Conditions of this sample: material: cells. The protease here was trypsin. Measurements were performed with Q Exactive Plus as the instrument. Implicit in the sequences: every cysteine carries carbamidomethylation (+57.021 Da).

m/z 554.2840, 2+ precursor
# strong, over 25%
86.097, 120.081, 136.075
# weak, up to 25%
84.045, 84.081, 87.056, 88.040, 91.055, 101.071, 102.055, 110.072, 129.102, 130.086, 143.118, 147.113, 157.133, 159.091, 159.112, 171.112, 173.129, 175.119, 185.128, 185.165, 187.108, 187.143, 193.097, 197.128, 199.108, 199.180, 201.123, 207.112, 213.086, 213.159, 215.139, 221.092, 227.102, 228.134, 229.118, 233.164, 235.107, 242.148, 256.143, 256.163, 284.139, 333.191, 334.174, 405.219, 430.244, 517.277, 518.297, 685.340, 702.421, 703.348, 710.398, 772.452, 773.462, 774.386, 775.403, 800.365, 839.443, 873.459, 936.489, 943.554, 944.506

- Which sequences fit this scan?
  YAVAWSPWK
Chance of being right: 99%

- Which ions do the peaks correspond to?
  136.075: Imm-Y, 207.112: a2, 235.107: b2, 430.244: y3, 129.102: y1-H2O, 84.081: Imm-K-NH3, 147.113: y1, 517.277: y4, 159.091: Imm-W, 774.386: y6, 334.174: b3, 873.459: y7, 130.086: y1-NH3, 703.348: y5, 333.191: y2, 242.148: int(AVA), 685.340: y5-H2O, 405.219: b4, 944.506: y8

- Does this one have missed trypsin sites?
  Missed sites: 0.